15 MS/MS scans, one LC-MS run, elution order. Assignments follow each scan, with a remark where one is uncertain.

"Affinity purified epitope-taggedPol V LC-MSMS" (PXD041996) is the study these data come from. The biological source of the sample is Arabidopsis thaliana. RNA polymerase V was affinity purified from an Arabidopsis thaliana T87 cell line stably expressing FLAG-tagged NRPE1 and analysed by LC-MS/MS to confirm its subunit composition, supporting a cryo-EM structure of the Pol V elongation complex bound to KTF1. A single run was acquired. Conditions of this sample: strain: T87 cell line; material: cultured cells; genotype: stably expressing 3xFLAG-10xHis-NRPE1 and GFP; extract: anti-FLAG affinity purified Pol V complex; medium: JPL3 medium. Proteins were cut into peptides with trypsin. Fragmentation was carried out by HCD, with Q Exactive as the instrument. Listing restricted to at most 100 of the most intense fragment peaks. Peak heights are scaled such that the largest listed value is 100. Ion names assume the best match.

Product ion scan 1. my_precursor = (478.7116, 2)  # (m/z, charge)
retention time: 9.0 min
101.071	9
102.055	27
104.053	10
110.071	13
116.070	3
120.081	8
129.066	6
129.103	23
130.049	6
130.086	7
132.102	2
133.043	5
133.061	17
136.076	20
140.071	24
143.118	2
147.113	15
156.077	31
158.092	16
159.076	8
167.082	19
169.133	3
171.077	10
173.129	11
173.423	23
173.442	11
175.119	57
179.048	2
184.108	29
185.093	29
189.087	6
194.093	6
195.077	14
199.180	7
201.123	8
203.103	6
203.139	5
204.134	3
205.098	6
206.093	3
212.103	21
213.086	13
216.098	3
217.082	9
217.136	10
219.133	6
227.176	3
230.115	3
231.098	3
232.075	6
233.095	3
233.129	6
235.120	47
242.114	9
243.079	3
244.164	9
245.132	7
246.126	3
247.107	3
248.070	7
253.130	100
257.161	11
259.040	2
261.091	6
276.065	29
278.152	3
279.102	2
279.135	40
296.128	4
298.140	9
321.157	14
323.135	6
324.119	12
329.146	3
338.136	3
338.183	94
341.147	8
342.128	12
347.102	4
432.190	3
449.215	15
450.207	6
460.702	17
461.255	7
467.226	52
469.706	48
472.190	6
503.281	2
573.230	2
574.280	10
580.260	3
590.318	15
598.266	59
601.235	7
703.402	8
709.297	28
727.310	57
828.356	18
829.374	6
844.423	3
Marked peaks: 101.07 is a1, 102.06 is imm E, 104.05 is imm M, 136.08 is imm Y, 158.09 is y1-NH3, 175.12 is y1, 203.10 is internal-TE-CO, 212.10 is b2-H2O, 213.09 is b2-NH3, 230.12 is b2, 231.10 is internal-TE, 233.10 is internal-EM-CO, 243.08 is internal-EM-H2O, 261.09 is internal-EM, 321.16 is y2-NH3, 338.18 is y2, 341.15 is b3-H2O, 342.13 is b3-NH3, 449.22 is y3-H2O, 467.23 is y3, 469.71 is prec-H2O(2+), 472.19 is b4-H2O, 580.26 is y4-H2O, 598.27 is y4, 601.24 is b5-H2O, 709.30 is y5-H2O, 727.31 is y5, 828.36 is y6
Call: QTEMEYR (near certain)
Chemical formula: C39H61N11O15S
Calculated mass: 955.4069 Da
Precursor error: +1.8 ppm
Source protein: Mitochondrial import inner membrane translocase subunit TIM10 (TIM10, Q9ZW33)
Observed mass: 955.409 Da

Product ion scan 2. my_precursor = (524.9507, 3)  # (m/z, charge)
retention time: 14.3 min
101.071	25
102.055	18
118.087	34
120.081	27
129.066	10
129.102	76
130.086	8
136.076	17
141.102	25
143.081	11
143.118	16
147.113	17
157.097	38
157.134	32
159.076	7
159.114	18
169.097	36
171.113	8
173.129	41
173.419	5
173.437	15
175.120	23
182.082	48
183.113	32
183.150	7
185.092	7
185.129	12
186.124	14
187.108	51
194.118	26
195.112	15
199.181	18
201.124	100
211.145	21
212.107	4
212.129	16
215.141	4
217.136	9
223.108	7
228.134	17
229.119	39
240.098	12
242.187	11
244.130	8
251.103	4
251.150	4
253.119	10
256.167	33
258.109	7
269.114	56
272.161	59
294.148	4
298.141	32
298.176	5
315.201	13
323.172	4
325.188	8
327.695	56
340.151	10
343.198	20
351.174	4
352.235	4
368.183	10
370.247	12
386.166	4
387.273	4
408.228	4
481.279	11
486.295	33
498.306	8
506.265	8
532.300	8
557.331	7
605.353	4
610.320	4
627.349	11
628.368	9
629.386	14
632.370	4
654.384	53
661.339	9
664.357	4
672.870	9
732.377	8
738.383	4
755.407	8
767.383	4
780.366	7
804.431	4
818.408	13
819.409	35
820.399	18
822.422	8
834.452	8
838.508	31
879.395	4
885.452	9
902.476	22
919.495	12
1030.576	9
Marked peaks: 101.07 is imm Q, 102.06 is imm E, 118.09 is y1, 120.08 is imm F, 228.13 is y2-H2O, 229.12 is y2-NH3, 242.19 is b2, 352.24 is b3-H2O, 370.25 is b3, 481.28 is b4-NH3, 498.31 is b4, 610.32 is b5-NH3, 627.35 is b5, 664.36 is b11(2+), 738.38 is b6-NH3, 755.41 is b6, 885.45 is b7-NH3, 902.48 is b7, 1030.58 is b8
Call: KLQQEQFKPAEQV (very likely)
Chemical formula: C70H113N19O22
Calculated mass: 1571.8308 Da
Precursor error: -0.3 ppm
Observed mass: 1571.830 Da

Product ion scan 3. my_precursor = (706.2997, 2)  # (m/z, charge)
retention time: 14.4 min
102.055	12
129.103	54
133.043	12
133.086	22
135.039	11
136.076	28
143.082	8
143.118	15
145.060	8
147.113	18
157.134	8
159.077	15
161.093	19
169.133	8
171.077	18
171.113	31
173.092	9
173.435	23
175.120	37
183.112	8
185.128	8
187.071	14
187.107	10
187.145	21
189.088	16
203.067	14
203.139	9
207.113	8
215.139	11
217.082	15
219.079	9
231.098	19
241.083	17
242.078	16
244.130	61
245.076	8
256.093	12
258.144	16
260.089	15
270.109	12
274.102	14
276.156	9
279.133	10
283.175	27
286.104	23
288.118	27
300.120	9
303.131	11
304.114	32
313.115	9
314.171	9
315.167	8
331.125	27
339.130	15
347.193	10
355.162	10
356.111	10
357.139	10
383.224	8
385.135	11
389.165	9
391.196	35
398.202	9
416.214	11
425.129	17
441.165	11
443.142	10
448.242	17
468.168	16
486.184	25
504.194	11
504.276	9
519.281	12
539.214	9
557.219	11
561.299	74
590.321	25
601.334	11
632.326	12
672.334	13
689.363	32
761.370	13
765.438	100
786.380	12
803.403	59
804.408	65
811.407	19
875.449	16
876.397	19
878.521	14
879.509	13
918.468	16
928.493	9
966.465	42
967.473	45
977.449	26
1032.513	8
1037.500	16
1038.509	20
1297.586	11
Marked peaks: 102.06 is imm E, 129.10 is y1-H2O, 147.11 is y1, 161.09 is a2, 171.08 is b2-H2O, 189.09 is b2, 286.10 is b3-H2O, 304.11 is b3, 504.28 is y4, 561.30 is y5, 632.33 is y6, 761.37 is y7, 876.40 is y8, 977.45 is y9
Call: TSDMTDEAGDEIK (near certain)
Chemical formula: C55H90N14O27S
Calculated mass: 1410.5821 Da
Precursor error: +2.0 ppm
Observed mass: 1410.585 Da

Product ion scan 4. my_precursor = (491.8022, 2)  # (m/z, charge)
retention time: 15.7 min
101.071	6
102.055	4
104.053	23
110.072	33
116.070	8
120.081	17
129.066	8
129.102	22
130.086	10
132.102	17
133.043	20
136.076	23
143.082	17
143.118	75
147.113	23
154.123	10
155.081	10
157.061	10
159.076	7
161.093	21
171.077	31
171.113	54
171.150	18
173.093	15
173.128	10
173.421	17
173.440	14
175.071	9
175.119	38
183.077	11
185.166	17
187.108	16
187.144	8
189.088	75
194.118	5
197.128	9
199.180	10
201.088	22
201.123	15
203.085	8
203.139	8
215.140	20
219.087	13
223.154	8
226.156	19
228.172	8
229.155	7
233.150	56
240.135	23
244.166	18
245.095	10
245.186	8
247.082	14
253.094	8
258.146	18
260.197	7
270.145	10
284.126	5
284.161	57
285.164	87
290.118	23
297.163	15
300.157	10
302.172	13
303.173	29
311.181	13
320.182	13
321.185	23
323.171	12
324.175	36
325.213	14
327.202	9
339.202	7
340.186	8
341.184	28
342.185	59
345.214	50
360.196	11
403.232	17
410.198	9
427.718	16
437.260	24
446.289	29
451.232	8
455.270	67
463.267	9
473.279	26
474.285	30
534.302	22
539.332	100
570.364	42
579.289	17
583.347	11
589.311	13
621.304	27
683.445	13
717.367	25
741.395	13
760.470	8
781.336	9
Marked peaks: 102.06 is a1, 129.10 is y1-H2O, 130.09 is y1-NH3, 147.11 is y1, 173.09 is a2, 183.08 is b2-H2O, 201.09 is b2, 300.16 is b3, 311.18 is b6-NH3(2+), 327.20 is y3-H2O, 345.21 is y3, 570.36 is y5, 683.45 is y6
Call: EAVLPKPTK (toss-up)
Observed mass: 981.590 Da

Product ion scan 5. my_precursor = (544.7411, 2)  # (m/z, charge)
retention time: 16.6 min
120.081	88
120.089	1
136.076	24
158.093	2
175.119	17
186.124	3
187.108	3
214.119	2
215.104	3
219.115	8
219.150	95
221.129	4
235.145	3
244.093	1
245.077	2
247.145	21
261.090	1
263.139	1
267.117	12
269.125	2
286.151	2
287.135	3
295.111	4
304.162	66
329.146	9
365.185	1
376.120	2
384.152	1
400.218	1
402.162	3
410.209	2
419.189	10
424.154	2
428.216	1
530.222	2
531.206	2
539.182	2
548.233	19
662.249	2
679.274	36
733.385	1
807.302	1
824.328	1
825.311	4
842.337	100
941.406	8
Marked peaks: 120.08 is imm F, 136.08 is imm Y, 158.09 is y1-NH3, 175.12 is y1, 219.15 is a2, 235.15 is internal-VY-CO, 245.08 is internal-ED, 247.15 is b2, 261.09 is internal-ME, 263.14 is internal-VY, 267.12 is internal-YM-CO, 286.15 is y2-H2O, 287.14 is y2-NH3, 295.11 is internal-YM, 304.16 is y2, 376.12 is internal-MED, 402.16 is y3-NH3, 410.21 is b3, 419.19 is y3, 424.15 is internal-YME, 530.22 is y4-H2O, 531.21 is y4-NH3, 539.18 is internal-YMED, 548.23 is y4, 662.25 is y5-NH3, 679.27 is y5, 824.33 is y6-H2O, 825.31 is y6-NH3, 842.34 is y6, 941.41 is y7
Call: FVYMEDER (near certain)
Chemical formula: C48H69N11O16S
Calculated mass: 1087.4644 Da
Precursor error: +2.9 ppm
Observed mass: 1087.468 Da

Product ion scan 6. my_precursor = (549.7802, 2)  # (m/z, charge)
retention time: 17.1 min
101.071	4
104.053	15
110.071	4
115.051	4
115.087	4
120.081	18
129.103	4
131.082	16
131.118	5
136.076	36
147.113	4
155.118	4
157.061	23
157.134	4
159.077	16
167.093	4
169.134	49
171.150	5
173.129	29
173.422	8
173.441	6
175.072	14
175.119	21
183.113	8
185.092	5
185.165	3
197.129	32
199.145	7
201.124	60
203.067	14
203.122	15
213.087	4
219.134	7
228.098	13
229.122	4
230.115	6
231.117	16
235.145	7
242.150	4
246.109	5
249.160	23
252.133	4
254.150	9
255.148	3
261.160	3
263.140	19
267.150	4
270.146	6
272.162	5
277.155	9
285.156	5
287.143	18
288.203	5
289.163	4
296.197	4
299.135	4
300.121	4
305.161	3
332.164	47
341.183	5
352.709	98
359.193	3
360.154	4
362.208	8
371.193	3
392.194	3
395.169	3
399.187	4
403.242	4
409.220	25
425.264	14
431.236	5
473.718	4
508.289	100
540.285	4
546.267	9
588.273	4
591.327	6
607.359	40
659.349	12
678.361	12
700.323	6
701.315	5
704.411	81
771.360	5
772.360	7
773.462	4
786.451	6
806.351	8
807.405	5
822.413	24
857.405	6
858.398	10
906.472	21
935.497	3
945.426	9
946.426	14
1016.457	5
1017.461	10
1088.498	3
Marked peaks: 101.07 is imm Q, 136.08 is imm Y, 175.12 is y1, 249.16 is a2, 277.16 is b2, 289.16 is y2, 546.27 is y4, 659.35 is y5, 822.41 is y6, 935.50 is y7
Call: YLYLQENR (likely)
Observed mass: 1097.546 Da

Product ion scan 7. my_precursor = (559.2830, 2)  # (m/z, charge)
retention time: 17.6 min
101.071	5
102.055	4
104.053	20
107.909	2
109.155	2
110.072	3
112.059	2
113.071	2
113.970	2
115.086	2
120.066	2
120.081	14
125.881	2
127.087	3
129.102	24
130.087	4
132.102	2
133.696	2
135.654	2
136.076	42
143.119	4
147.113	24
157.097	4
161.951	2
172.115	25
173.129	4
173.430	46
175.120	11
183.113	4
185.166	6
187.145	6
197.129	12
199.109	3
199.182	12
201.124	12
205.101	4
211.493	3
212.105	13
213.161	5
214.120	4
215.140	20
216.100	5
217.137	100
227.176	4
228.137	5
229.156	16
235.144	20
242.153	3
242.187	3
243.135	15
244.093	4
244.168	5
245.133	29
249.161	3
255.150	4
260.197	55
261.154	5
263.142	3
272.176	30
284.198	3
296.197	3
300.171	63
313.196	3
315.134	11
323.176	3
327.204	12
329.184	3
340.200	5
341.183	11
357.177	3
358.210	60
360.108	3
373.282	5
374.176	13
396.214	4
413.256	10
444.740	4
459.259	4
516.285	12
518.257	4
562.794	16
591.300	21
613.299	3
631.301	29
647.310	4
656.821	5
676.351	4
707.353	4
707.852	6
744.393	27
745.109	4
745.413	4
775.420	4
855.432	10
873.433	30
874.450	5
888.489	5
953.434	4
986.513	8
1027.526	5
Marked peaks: 102.06 is imm E, 104.05 is imm M, 129.10 is y1-H2O, 130.09 is y1-NH3, 147.11 is y1, 217.14 is a2, 245.13 is b2, 261.15 is y2, 340.20 is y3-H2O, 341.18 is y3-NH3, 358.21 is y3, 374.18 is b3, 459.26 is y4, 516.29 is y5, 613.30 is y6-H2O, 631.30 is y6, 744.39 is y7, 855.43 is y8-H2O, 873.43 is y8, 953.43 is b9-H2O, 986.51 is y9
Call: MLELDGTPNK (near certain)
Chemical formula: C47H80N12O17S
Calculated mass: 1116.5485 Da
Precursor error: +2.6 ppm
Observed mass: 1116.551 Da

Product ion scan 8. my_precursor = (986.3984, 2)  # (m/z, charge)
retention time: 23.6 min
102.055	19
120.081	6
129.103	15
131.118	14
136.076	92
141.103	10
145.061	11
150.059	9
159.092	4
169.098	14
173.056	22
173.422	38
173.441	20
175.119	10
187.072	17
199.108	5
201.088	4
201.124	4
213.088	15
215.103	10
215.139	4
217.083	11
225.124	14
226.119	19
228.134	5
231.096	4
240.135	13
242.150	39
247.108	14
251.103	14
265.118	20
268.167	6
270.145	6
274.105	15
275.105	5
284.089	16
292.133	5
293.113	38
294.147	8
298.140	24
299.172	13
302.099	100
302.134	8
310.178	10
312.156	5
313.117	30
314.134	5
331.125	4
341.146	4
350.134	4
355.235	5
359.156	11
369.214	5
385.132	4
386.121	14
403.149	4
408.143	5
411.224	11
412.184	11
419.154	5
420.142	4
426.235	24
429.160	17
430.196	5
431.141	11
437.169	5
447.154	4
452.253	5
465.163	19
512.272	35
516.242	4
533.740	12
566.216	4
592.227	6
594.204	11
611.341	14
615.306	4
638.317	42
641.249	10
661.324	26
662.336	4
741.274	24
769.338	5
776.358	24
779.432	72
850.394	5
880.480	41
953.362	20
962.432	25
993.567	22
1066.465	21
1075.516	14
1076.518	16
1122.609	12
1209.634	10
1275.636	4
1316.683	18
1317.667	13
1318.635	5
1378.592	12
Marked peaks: 102.06 is imm E, 136.08 is imm Y, 145.06 is a2, 150.06 is y1, 173.06 is b2, 274.11 is a3, 284.09 is b3-H2O, 298.14 is internal-EPA, 302.10 is b3, 313.12 is y2, 314.13 is internal-PDT, 350.13 is internal-GEY, 426.24 is internal-PAEK, 429.16 is internal-DPDT, 437.17 is a4, 447.15 is b4-H2O, 465.16 is b4, 592.23 is internal-PDTDY, 594.20 is b5, 638.32 is internal-PAEKPD, 741.27 is y6, 953.36 is y8, 1378.59 is y12
Call: DGEYEPAEKPDPDTDYM (near certain)
Chemical formula: C84H118N18O35S
Calculated mass: 1970.7728 Da
Precursor error: +4.8 ppm
Observed mass: 1970.782 Da

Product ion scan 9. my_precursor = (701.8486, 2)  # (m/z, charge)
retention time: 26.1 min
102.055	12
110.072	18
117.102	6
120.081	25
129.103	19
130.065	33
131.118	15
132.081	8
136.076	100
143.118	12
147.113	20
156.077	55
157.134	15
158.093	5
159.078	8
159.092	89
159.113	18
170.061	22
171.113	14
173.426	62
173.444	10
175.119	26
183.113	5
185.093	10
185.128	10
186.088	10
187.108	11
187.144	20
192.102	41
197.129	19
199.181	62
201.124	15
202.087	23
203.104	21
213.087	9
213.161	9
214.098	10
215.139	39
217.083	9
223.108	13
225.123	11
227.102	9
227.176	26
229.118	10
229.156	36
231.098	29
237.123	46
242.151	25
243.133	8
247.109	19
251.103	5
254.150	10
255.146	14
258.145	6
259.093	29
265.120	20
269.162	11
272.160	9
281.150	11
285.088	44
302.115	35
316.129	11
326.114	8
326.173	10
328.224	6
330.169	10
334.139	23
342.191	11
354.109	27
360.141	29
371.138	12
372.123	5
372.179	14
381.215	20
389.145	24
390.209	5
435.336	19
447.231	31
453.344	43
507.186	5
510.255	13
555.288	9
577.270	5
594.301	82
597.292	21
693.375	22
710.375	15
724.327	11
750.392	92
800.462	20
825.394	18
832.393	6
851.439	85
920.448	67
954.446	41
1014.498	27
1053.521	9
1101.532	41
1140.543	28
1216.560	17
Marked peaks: 102.06 is imm E, 110.07 is imm H, 120.08 is imm F, 156.08 is y1, 199.18 is a2, 227.18 is b2, 269.16 is y2, 328.22 is b3, 832.39 is y7
Call: LITENASEEFLH (long shot)
Observed mass: 1401.683 Da

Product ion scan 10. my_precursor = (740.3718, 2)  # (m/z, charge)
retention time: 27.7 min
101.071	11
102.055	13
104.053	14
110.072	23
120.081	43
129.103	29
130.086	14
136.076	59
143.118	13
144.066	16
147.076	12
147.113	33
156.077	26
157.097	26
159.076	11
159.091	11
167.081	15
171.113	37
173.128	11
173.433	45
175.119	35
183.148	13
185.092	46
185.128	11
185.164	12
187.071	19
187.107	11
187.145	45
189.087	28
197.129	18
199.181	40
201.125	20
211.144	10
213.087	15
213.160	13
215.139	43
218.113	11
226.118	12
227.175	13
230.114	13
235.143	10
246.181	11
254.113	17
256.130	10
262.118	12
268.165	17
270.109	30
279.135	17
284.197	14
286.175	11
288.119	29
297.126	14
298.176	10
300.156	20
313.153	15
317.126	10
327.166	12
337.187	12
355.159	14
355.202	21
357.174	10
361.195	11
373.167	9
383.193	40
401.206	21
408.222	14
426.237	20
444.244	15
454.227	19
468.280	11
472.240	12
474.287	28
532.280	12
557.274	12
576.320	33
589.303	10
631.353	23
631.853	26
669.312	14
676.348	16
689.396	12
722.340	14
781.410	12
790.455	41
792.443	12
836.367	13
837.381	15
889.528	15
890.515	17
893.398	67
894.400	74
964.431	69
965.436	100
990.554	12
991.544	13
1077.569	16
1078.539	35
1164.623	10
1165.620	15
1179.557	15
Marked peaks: 102.06 is imm E, 143.12 is a2, 159.09 is imm W, 171.11 is b2, 175.12 is y1, 300.16 is b3, 361.20 is y2, 383.19 is b4-H2O, 401.21 is b4, 474.29 is y3, 589.30 is y4, 676.35 is y5, 836.37 is y6, 893.40 is y7, 894.40 is y7+i, 964.43 is y8, 965.44 is y8+i
Call: IGETIAGC[+57.0215]SDLWR picked at isotope +2 (very likely)
Chemical formula: C63H100N18O21S
Calculated mass: 1476.7031 Da
Observed mass: 1478.729 Da (M+2 peak)

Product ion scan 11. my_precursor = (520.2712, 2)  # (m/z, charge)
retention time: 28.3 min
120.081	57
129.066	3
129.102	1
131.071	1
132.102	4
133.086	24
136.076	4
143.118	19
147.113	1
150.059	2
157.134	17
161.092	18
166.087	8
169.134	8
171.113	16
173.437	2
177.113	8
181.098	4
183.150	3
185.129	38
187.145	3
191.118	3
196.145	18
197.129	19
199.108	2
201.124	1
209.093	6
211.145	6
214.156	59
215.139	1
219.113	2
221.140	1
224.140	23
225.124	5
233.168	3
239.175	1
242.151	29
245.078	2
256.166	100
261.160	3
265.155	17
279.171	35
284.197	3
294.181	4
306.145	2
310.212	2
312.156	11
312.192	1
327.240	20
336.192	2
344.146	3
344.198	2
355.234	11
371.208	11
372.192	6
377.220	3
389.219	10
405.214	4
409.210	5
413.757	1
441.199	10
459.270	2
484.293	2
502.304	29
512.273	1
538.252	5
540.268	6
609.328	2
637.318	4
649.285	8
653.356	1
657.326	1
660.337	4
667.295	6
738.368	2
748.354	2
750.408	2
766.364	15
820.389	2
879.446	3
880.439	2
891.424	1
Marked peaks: 161.09 is y2, 199.11 is a2, 209.09 is b2-H2O, 256.17 is y3-H2O, 306.15 is b3-H2O, 355.23 is y4-H2O, 405.21 is b4-H2O, 538.25 is b5, 649.29 is b6-H2O, 667.30 is b6, 738.37 is a7, 748.35 is b7-H2O, 766.36 is b7, 879.45 is b8
Call: EPPVDEVIAA (likely)
Observed mass: 1038.528 Da

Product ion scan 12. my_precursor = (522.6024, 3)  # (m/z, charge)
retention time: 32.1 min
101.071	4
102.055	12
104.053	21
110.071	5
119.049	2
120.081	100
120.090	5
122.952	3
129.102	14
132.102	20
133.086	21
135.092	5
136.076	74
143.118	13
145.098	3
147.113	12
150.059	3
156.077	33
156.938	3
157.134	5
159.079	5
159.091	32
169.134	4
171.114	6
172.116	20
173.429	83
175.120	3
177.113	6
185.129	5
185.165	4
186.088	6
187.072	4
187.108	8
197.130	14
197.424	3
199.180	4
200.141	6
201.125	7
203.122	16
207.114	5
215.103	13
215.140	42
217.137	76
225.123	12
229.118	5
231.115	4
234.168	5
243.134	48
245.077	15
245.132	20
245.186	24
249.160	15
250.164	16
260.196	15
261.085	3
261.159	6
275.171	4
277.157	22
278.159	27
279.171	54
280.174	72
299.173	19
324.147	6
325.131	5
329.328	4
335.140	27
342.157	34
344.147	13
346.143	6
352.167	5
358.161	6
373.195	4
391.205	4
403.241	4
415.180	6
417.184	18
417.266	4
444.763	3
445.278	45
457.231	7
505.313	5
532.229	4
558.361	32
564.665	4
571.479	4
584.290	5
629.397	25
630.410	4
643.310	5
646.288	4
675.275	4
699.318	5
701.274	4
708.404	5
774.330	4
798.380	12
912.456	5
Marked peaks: 101.07 is imm Q, 102.06 is imm E, 104.05 is imm M, 129.10 is y1-H2O, 136.08 is imm Y, 147.11 is y1, 203.12 is a2, 231.12 is b2, 260.20 is y2, 346.14 is b3, 417.18 is b4, 445.28 is y4, 558.36 is y5, 629.40 is y6, 774.33 is b7
Call: MVDAIDEYAIGQLK (near certain)
Chemical formula: C69H112N16O23S
Calculated mass: 1564.7807 Da
Precursor error: +3.0 ppm
Observed mass: 1564.785 Da

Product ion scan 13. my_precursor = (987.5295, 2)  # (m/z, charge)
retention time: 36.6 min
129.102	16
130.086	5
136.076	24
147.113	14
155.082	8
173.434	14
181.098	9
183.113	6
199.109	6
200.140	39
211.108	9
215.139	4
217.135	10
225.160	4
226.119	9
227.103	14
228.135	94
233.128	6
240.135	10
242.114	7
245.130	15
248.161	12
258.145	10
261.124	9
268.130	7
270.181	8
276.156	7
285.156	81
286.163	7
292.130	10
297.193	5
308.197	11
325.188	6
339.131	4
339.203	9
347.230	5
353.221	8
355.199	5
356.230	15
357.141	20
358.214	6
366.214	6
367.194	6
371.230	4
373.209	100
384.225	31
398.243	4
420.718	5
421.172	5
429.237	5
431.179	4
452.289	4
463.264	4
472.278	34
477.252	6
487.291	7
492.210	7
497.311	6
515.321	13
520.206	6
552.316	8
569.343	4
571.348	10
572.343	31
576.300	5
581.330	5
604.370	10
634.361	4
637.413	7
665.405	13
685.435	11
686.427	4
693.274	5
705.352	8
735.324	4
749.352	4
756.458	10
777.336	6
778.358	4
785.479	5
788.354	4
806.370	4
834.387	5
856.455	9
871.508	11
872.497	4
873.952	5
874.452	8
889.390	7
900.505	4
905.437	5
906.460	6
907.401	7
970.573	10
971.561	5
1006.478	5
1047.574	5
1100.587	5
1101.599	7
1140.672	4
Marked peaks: 129.10 is y1-H2O, 130.09 is y1-NH3, 147.11 is y1, 199.11 is internal-PE-CO, 200.14 is a2, 211.11 is b2-NH3, 215.14 is internal-LT, 227.10 is internal-PE, 228.14 is b2, 258.15 is y2-H2O, 268.13 is b3-NH3, 270.18 is internal-LGV, 276.16 is y2, 285.16 is b3, 355.20 is y3-H2O, 356.23 is a4, 366.21 is b4-H2O, 367.19 is b4-NH3, 371.23 is internal-GVLT, 373.21 is y3, 384.23 is b4, 429.24 is internal-DTLV, 431.18 is internal-TAEE, 472.28 is y4, 497.31 is b5, 571.35 is y5, 581.33 is b6-NH3, 785.48 is y7, 900.51 is y8, 1047.57 is y9
Call: NLGVLTAEEFDTLVVPEK (near certain)
Chemical formula: C89H144N20O30
Calculated mass: 1973.0357 Da
Precursor error: +4.4 ppm
Observed mass: 1973.044 Da

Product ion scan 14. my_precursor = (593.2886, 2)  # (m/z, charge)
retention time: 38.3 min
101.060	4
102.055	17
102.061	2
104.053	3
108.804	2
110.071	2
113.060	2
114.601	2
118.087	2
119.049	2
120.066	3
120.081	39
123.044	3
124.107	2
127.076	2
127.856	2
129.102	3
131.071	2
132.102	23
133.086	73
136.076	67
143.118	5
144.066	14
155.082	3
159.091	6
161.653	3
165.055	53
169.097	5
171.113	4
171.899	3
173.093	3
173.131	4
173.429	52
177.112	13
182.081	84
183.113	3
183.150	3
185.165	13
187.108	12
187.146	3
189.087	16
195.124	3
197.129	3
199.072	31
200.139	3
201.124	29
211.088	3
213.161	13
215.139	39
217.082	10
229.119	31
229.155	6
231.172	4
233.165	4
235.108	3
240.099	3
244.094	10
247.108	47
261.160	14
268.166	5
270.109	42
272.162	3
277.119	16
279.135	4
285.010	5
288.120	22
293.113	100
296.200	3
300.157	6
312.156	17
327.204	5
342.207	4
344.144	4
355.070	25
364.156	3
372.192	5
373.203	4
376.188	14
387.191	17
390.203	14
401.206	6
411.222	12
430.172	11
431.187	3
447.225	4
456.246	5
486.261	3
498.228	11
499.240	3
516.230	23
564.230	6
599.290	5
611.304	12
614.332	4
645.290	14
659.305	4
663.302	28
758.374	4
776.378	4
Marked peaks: 102.06 is imm E, 120.08 is imm F, 136.08 is imm Y, 182.08 is y1, 189.09 is a2, 199.07 is b2-H2O, 217.08 is b2, 270.11 is b3-H2O, 272.16 is internal-TAV, 288.12 is b3, 293.11 is y2-H2O, 300.16 is internal-AVE, 372.19 is internal-EFL-H2O, 376.19 is internal-VEF, 387.19 is b4, 390.20 is internal-EFL, 401.21 is internal-TAVE, 447.23 is internal-AVEF, 516.23 is b5, 645.29 is b6-H2O, 663.30 is b6, 758.37 is b7-H2O, 776.38 is b7
Call: DTAVEFLVEY (near certain)
Chemical formula: C55H80N10O19
Calculated mass: 1184.5601 Da
Precursor error: +2.1 ppm
Observed mass: 1184.563 Da

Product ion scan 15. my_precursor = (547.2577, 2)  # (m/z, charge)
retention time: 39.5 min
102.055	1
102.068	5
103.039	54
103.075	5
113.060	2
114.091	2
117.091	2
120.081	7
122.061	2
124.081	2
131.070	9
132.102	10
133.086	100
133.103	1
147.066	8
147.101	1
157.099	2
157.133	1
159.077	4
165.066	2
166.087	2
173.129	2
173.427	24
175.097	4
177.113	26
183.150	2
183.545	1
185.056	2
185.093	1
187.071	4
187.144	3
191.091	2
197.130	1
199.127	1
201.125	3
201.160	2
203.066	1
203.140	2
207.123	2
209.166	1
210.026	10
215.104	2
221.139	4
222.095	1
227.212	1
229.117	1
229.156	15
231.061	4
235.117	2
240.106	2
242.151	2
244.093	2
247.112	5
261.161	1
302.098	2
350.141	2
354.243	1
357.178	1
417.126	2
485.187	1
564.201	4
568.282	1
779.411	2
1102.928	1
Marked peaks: 114.09 is y1-H2O, 120.08 is imm F, 132.10 is y1, 203.07 is a2, 203.14 is y2, 231.06 is b2, 302.10 is b3, 417.13 is b4, 564.20 is b5
Call: DDADFLVDAL (likely)
Observed mass: 1092.501 Da